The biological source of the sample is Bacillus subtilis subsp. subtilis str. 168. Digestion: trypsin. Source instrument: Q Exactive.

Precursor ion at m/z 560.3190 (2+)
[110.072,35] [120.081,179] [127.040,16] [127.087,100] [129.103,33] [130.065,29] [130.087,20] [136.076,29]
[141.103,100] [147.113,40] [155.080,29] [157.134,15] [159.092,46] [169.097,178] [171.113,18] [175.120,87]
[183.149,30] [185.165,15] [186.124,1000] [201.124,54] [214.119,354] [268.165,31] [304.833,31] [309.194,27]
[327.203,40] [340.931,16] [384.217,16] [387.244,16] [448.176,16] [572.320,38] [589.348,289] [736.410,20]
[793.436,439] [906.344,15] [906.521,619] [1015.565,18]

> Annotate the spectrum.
{"immonium F": 120.081, "internal PG-CO": 127.087, "internal PG": 155.080, "internal LG": 171.113, "y1": 175.120, "a2": 186.124, "b2": 214.119, "internal PGI": 268.165, "b3-H2O": 309.194, "b3": 327.203, "y5-NH3": 572.320, "y5": 589.348, "y6": 736.410, "y7": 793.436, "y8": 906.521}

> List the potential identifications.
NVLGFPGIFR (confidence 0.99)

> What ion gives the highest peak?
m/z 186.124 = a2; the first 2 residues (NV), charge 1+, minus CO.

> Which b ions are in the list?
b2 and b3.